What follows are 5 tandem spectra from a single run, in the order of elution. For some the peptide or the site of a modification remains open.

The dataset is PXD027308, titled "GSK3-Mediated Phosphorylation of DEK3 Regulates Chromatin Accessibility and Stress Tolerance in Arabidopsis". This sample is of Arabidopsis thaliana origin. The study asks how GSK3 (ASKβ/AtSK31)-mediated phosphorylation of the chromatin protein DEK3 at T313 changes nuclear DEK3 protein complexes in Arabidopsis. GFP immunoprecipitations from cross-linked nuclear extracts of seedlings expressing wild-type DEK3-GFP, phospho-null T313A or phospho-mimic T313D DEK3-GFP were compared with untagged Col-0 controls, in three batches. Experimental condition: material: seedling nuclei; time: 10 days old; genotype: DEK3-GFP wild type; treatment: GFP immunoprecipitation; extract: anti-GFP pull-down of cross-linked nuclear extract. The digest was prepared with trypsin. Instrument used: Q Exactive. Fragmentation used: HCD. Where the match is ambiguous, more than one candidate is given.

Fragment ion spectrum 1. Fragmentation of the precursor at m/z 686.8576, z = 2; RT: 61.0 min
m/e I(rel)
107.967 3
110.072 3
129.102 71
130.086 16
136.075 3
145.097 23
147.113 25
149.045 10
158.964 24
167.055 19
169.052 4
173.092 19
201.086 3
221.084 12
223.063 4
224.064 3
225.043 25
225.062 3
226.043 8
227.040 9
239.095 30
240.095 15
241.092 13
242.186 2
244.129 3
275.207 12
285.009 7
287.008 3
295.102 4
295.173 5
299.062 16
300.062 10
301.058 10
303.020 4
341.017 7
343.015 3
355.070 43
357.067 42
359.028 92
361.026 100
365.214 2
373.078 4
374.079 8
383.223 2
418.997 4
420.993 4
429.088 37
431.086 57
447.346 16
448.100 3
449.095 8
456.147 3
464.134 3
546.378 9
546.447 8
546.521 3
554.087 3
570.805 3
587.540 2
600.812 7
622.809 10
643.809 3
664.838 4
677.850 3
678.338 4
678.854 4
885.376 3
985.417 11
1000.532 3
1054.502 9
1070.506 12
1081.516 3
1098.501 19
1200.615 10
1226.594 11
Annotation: 147.113 [y1], 275.207 [y2], 1000.532 [y8], 1200.615 [y10], 600.812 [y10^2], 173.092 [b2], 244.129 [b3], 985.417 [b9], 1098.501 [b10], 1226.594 [b11], 129.102 [y1-H2O], 130.086 [y1-NH3], 145.097 [a2], 1070.506 [a10], 677.850 [precursor-H2O^2], 678.338 [precursor-NH3^2]
Possible sequences:
  TAAENEFVTLKK with a sodium ion in place of a proton (+21.982 Da); the site is not settled	0.90

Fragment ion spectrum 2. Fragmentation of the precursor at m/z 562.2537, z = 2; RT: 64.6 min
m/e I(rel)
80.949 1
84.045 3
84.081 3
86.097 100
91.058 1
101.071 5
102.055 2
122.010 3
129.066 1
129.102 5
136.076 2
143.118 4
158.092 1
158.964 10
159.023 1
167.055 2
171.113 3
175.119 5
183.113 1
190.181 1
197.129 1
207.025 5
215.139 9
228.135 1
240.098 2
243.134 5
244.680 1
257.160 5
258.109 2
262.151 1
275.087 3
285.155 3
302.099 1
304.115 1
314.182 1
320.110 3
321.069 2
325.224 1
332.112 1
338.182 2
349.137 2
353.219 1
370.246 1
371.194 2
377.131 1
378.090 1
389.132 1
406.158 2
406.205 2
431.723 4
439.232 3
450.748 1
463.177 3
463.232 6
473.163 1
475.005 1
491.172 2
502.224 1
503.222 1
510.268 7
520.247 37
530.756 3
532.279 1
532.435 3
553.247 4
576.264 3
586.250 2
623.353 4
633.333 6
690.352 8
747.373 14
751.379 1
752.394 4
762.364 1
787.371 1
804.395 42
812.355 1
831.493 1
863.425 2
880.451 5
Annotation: 175.119 [y1], 262.151 [y2], 406.205 [y4], 520.247 [y6], 633.333 [y7], 690.352 [y8], 747.373 [y9], 804.395 [y10], 207.025 [b2], 320.110 [b3], 377.131 [b4], 491.172 [b6], 158.092 [y1-NH3], 503.222 [y6-NH3], 787.371 [y10-NH3], 302.099 [b3-H2O], 473.163 [b6-H2O], 586.250 [b7-H2O], 122.010 [a1], 349.137 [a4], 463.177 [a6], 553.247 [precursor-H2O^2], 143.118 [GI-CO internal], 171.113 [GI internal], 228.135 [GIG internal], 285.155 [GIGG internal], 86.097 [imm(L/I)]
Possible sequences:
  C[+45.9877]GIGGGIGGGSSR	0.90

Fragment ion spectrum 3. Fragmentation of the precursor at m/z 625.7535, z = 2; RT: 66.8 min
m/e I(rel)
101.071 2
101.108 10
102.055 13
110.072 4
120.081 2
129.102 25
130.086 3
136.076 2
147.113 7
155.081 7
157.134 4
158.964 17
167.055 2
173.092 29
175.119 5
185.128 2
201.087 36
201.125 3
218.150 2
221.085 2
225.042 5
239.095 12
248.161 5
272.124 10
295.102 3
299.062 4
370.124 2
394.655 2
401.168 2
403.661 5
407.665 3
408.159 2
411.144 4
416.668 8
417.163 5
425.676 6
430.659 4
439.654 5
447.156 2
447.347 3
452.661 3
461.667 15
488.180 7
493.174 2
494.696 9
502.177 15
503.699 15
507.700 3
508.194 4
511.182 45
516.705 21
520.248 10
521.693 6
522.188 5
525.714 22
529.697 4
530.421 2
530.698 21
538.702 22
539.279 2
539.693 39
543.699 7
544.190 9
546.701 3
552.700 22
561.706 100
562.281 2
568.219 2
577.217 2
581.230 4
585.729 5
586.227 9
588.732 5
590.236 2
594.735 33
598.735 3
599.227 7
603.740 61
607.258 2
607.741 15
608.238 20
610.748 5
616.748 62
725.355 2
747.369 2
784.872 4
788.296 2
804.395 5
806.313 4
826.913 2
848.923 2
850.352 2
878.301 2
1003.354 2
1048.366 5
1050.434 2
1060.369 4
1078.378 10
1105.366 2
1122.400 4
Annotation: -
Possible sequences: unknown

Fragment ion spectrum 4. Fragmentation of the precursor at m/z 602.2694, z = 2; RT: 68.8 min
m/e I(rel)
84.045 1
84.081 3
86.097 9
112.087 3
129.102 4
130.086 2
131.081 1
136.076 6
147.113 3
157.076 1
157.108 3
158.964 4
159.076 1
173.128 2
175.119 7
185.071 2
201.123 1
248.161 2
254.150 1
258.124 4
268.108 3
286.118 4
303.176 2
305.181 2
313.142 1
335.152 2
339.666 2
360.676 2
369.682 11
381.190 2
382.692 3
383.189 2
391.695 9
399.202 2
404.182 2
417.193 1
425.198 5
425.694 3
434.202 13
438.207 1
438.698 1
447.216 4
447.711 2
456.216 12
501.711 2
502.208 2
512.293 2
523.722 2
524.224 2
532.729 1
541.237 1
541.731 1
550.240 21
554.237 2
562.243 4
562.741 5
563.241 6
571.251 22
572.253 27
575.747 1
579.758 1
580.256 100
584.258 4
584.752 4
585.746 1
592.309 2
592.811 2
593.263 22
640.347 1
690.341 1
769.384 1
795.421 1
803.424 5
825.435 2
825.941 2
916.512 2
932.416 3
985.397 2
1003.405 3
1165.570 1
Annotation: -
Possible sequences: unidentified

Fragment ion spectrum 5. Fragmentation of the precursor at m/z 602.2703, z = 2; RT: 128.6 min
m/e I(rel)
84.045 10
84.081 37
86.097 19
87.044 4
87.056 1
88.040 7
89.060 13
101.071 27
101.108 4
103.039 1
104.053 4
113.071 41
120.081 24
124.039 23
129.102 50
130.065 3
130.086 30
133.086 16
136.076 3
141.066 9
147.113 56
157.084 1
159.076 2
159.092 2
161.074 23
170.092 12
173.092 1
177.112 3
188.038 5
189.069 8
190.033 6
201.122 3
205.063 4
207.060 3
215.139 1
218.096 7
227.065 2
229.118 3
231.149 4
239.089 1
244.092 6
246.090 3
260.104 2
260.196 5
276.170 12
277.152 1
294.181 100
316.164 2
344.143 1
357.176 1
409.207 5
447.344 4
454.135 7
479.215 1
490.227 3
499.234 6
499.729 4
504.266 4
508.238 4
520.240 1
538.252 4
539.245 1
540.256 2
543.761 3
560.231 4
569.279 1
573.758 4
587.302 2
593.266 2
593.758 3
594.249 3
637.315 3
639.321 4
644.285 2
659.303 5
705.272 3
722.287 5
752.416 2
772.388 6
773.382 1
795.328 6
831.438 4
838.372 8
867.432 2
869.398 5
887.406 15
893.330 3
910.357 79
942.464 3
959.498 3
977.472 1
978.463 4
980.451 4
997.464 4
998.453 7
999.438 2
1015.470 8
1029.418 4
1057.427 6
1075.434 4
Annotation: 147.113 [y1], 294.181 [y2], 409.207 [y3], 538.252 [y4], 637.315 [y5], 887.406 [y7], 1015.470 [y8], 508.238 [y8^2], 573.758 [y9^2], 189.069 [b2], 454.135 [b4], 795.328 [b7], 910.357 [b8], 1057.427 [b9], 129.102 [y1-H2O], 130.086 [y1-NH3], 276.170 [y2-H2O], 277.152 [y2-NH3], 520.240 [y4-H2O], 869.398 [y7-H2O], 997.464 [y8-H2O], 499.234 [y8-H2O^2], 499.729 [y8-NH3^2], 893.330 [b8-NH3], 161.074 [a2], 593.266 [precursor-H2O^2], 593.758 [precursor-NH3^2], 201.122 [VE-CO internal], 229.118 [VE internal], 260.104 [MQ internal], 344.143 [VED internal], 84.045 [imm(E-H2O)], 84.081 [imm(K-NH3)], 86.097 [imm(L/I)], 88.040 [imm(D)], 101.071 [imm(Q)], 101.108 [imm(K)], 104.053 [imm(M)], 120.081 [imm(F)]
Possible sequences:
  GMQDLVEDFK + a sodium ion in place of a proton (+21.982 Da) (site open)	0.90